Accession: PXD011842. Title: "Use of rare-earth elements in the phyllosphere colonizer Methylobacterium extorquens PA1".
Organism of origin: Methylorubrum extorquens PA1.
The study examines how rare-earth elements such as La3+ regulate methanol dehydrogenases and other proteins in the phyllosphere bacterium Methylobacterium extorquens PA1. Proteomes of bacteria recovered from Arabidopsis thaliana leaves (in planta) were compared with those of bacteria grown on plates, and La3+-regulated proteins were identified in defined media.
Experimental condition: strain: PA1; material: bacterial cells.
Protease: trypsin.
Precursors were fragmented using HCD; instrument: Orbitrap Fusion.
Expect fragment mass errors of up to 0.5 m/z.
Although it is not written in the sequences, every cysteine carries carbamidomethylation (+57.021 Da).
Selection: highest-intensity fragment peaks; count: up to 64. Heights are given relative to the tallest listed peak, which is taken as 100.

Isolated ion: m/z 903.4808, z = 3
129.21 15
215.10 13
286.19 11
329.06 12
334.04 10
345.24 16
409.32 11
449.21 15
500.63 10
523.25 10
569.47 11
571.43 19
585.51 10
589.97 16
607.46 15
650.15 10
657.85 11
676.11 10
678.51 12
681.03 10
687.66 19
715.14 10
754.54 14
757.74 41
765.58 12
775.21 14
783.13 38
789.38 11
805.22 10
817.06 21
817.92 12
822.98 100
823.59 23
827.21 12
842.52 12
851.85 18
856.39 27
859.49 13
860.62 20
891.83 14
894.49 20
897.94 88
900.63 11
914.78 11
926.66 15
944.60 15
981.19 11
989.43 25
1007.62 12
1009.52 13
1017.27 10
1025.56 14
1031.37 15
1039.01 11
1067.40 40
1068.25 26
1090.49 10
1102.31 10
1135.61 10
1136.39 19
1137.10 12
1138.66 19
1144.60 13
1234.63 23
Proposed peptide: ELPVHGVQFHPESILSNHGTQILR
Posterior probability: 90%
Could also be: -
Chemical formula: C121H190N36O35
Matched intensity: 42%
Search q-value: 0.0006
Peak labels: 687.66 [y6], 1025.56 [y9 +SNH], 1138.66 [y10 +L], 783.13 [y14(2+)], 851.85 [y15(2+) +H], 989.43 [y17(2+) +QF], 1039.01 [y18(2+) +V], 1067.40 [y19(2+) +G], 1135.61 [y20(2+) +H], 757.74 [y20(3+)], 822.98 [y22(3+) +PV], 860.62 [b8], 1007.62 [b9 +F], 1144.60 [b10 +H], 1031.37 [b19-18(2+)], 897.94 [precursor-18(3+)]